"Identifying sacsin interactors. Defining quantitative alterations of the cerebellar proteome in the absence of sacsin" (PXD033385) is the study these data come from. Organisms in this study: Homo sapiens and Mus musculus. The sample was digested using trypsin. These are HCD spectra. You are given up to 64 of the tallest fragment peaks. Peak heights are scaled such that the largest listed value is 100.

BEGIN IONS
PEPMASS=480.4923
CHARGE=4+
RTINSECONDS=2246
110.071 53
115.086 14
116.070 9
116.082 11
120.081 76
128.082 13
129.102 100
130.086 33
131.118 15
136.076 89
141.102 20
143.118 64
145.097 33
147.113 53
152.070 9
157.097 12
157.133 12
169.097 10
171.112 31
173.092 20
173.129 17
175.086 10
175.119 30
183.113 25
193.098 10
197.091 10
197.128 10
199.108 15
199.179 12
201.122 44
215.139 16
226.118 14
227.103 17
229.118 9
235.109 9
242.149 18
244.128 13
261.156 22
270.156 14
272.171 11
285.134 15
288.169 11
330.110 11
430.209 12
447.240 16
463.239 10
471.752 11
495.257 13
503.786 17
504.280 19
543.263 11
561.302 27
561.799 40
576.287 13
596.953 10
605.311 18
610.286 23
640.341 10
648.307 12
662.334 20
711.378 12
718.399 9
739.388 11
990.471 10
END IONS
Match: LQFHNVKPECLDAYNK, probability 90%
Molecular formula: C86H131N23O25S
Calculated mass: 1917.9407 Da
Intensity explained: 38%
Backbone bonds with an ion: 6 of 15
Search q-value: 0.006
Measured neutral mass: 1917.940 Da
Order not shown by the fragments: L1-Q2, F3-V6, K7-L11, A13-Y14
Fragment ions: Imm-H 110.071, Imm-F 120.081, y(1)-H2O 129.102, y(1)-NH3 130.086, Imm-Y 136.076, y(1) 147.113, b(2) 242.149, y(2)-NH3 244.128, y(2) 261.156, int PEC 330.110, y(4) 495.257, y(5) 610.286, b(6) 739.388